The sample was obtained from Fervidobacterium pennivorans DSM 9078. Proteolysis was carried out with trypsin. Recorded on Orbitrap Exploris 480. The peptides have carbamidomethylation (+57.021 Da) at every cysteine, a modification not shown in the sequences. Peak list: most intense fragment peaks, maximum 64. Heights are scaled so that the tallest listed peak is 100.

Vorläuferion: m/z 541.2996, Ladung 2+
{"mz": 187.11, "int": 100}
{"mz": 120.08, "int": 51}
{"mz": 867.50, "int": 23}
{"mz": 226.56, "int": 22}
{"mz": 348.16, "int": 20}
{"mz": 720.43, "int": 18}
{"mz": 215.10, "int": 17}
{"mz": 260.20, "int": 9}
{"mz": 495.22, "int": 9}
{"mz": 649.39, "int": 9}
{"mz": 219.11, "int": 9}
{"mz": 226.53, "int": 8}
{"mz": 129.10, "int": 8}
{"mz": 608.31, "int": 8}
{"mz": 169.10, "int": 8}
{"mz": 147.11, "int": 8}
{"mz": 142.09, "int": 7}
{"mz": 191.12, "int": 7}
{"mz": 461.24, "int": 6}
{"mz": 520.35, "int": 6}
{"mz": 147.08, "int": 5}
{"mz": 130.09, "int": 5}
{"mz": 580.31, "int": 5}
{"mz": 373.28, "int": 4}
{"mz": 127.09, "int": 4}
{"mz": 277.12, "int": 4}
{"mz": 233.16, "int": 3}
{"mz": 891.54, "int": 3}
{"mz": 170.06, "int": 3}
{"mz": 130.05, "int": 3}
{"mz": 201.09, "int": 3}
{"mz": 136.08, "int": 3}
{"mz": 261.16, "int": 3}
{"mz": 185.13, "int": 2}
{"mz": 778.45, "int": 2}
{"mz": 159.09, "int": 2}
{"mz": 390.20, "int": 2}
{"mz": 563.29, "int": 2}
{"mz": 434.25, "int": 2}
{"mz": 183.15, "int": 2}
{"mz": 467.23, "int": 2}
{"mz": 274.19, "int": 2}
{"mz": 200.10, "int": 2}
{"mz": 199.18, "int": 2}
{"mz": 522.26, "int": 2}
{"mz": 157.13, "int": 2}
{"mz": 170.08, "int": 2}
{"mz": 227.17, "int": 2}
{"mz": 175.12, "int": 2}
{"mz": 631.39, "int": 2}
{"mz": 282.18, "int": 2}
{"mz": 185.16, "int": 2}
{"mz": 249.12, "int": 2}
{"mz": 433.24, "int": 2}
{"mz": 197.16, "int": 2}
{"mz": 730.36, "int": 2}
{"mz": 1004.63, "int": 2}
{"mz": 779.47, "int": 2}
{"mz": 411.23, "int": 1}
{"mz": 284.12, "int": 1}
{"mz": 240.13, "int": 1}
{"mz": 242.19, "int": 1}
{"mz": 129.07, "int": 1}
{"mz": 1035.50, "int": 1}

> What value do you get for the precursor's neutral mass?
1080.585 Da, found by subtracting 1.00728 from the m/z and multiplying the difference by 2.

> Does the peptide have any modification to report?
Negative.

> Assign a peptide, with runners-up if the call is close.
DVFAEFIIK
ID confidence: confident, 99%

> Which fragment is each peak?
120.08	imm(F)
129.10	y1-18
130.09	y1-17
147.11	y1
187.11	a2
191.12	int FA-28
199.18	int II-28
201.09	int AE
215.10	b2
219.11	int FA
227.17	int II
233.16	int FI-28
242.19	y2-18
249.12	int EF-28
260.20	y2
261.16	int FI
277.12	int EF
348.16	int FAE
373.28	y3
390.20	int EFI
434.25	y7^2
461.24	int AEFI
495.22	int FAEF
520.35	y4
649.39	y5
720.43	y6
867.50	y7

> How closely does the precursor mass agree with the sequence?
The deviation from the calculated m/z of 541.3001 is -0.8 ppm.

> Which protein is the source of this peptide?
Uncharacterized protein (Ferpe_1335, H9UD19), residues 36 to 44.